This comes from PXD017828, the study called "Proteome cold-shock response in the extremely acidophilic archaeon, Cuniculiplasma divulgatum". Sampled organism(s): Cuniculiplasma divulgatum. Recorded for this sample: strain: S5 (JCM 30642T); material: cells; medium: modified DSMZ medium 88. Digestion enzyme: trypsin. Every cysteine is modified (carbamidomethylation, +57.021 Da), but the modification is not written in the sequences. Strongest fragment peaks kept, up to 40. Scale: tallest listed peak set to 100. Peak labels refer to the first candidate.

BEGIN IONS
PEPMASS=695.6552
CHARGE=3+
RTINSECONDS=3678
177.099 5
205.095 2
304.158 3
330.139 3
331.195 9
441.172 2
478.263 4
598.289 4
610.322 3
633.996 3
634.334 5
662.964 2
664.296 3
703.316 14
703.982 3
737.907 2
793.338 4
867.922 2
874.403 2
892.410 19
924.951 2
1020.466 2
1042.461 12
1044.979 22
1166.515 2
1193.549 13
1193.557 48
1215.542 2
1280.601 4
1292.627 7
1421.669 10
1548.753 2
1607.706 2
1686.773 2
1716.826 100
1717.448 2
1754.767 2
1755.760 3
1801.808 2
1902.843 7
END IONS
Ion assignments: y3 +PSK = 331.20; y4 +F = 478.26; y10 = 1193.55; y11 +V = 1292.63; y12 +E = 1421.67; b2 +GF = 205.10; b7 = 664.30; b8 +E = 793.34; b9 +V = 892.41; b15 = 1607.71; b16 +F = 1754.77; b9-H2O = 874.40; a2 = 177.10; b16 iso1 = 1755.76
Peptide call: GFTDSGVEVPCSEEIFPSK, very likely
Chemical formula: C91H137N21O33S
Error: +1.4 ppm
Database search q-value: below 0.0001
Organism: Cuniculiplasma divulgatum